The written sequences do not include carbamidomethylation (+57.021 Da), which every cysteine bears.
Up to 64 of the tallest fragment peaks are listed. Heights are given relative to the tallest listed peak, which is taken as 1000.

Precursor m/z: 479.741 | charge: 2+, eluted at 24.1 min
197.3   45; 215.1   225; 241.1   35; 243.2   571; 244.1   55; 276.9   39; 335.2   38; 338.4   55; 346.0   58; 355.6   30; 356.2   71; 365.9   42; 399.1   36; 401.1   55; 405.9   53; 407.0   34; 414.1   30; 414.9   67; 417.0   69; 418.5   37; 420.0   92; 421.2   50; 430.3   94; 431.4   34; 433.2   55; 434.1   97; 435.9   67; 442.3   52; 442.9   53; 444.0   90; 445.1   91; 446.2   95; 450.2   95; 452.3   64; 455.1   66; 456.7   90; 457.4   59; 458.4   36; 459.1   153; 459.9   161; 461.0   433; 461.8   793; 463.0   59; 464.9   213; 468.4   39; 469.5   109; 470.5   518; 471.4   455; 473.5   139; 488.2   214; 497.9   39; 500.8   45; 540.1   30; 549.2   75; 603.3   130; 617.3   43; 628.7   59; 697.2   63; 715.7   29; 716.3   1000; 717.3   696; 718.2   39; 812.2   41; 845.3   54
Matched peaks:
m/z 215.1: a2
m/z 243.2: b2
m/z 356.2: b3
m/z 470.5: prec-H2O++
m/z 488.2: y4
m/z 603.3: y5
m/z 716.3: y6
m/z 845.3: y7
Top hit: LEIN[Deamidated]PEDK
Certainty: 99%
Alternative assignments: n/a
Molecular formula: C41H67N9O17
Theoretical neutral mass: 957.4655 Da
Bonds covered: 4 of 7
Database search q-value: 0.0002
Protein: Electron transfer flavoprotein subunit alpha (B2M23_01170, A0A0U3GD27)
Location: 128-135
Measured neutral mass: 957.467 Da

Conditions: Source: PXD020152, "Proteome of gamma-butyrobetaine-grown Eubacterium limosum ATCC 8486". The sample material stems from Eubacterium limosum. Experimental condition: strain: ATCC 8486; genome: CP019962.1; material: cells; treatment: gamma-butyrobetaine as growth substrate; dose: 50 mM; medium: defined anaerobic low salt medium. enzyme=trypsin. Mass spectrometer used: Orbitrap Fusion. Low-resolution MS/MS; allow 0.5 m/z on fragment masses.